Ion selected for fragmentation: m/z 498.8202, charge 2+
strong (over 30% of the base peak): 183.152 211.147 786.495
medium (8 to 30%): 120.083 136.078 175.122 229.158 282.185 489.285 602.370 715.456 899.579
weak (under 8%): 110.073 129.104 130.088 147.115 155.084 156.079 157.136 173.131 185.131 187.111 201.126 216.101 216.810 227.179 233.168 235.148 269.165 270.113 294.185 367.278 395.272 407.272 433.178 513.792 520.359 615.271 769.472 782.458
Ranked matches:
- PIALLNSLR, 99%
Calculated monoisotopic mass: 995.6128 Da | Mass error: +13.1 ppm | Intensity explained: 79% | Bond coverage: 6 of 8 | Protein's organism: Brochothrix thermosphacta
Labelled peaks: 157.136 = IA-CO internal, 173.131 = SL-CO internal, 175.122 = y1, 183.152 = a2, 185.131 = IA internal, 201.126 = SL internal, 211.147 = b2, 227.179 = LL internal, 282.185 = b3, 367.278 = a4, 395.272 = b4, 489.285 = y4, 602.370 = y5, 715.456 = y6, 769.472 = y7-NH3, 786.495 = y7, 899.579 = y8

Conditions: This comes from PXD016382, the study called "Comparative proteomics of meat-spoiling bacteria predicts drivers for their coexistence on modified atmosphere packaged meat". Peptides were generated by digestion with trypsin. The spectra come from Q Exactive HF-X, and fragmentation was by HCD.